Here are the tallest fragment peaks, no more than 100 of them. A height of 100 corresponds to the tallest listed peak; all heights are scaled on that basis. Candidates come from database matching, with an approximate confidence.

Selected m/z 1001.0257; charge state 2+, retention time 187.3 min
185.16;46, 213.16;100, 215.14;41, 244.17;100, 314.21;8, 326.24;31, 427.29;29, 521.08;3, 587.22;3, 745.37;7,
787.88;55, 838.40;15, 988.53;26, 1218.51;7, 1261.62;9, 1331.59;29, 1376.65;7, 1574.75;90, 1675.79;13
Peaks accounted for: 244.17 -> y2 +PK | 988.53 -> y8 | 1261.62 -> y11 +GSE | 1376.65 -> y12 +D | 1574.75 -> y14 +PT | 787.88 -> y14++ | 1675.79 -> y15 +T | 838.40 -> y15++ | 213.16 -> b2 +LV | 326.24 -> b3 +I | 427.29 -> b4 +T | 185.16 -> a2 | 215.14 -> internal-IT | 314.21 -> internal-VIT | 587.22 -> internal-PTDGSE | 745.37 -> internal-PYEELI
Sequences that fit:
* LVITPTDGSEPYEELIPK - probable, 90%
Monoisotopic mass: 2000.0354 Da
Intensity explained: 94%
Bond coverage: 7 of 17
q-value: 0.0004
Protein match: DNA-directed RNA polymerase subunit beta' (rpoC, Q88QP1)
Residues: 1175-1192
Protein's organism: Pseudomonas putida

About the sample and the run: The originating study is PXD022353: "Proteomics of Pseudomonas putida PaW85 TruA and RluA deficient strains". The biological source of the sample is Pseudomonas putida KT2440. Recorded for this sample: strain: PaW85 (KT2440 isogenic); material: whole cells; genotype: wild type; medium: M9 glucose + casamino acids; time: mid-log phase. The digesting enzyme was trypsin. MS instrument: LTQ Orbitrap XL.